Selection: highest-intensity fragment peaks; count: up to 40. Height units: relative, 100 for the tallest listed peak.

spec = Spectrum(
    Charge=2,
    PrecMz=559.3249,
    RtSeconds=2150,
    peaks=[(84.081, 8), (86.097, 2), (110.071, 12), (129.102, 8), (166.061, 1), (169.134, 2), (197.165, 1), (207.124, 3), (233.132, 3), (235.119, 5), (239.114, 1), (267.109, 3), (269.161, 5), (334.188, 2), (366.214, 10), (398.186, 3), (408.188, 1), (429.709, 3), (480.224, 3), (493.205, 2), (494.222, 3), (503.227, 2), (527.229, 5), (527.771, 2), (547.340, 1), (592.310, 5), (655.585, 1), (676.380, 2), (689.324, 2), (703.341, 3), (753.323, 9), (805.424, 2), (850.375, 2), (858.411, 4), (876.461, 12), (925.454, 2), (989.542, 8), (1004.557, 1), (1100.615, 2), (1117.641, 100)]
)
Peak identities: 547.340 (y4), 676.380 (y5 +E), 805.424 (y6 +E), 876.461 (y7 +A), 989.542 (y8 +L), 1117.641 (parent), 84.081 (immonium K-NH3), 86.097 (immonium L/I)
Likeliest peptide: KLAEEMRKL - probable, 90%
Elemental formula: C48H88N14O14S | Monoisotopic mass: 1116.6325 Da | Mass error: +2.4 ppm | Bond coverage: 5 of 8 | From protein: Integrin beta-5 (ITGB5, P18084) | Protein positions: 163-171 | Taxon: Homo sapiens | Precursor neutral mass: 1116.635 Da
Further peaks fit a co-eluting peptide: M[Oxidation]IHEPEPHI/2 at m/z 559.77, with 269.161 (y2), 366.214 (y3), 398.186 (b3), 527.229 (b4), 592.310 (y5), 753.323 (b6), 850.375 (b7), 858.411 (y7)

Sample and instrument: Sample: Homo sapiens. Measurement was carried out with no protease digestion. Instrument used: Orbitrap Fusion.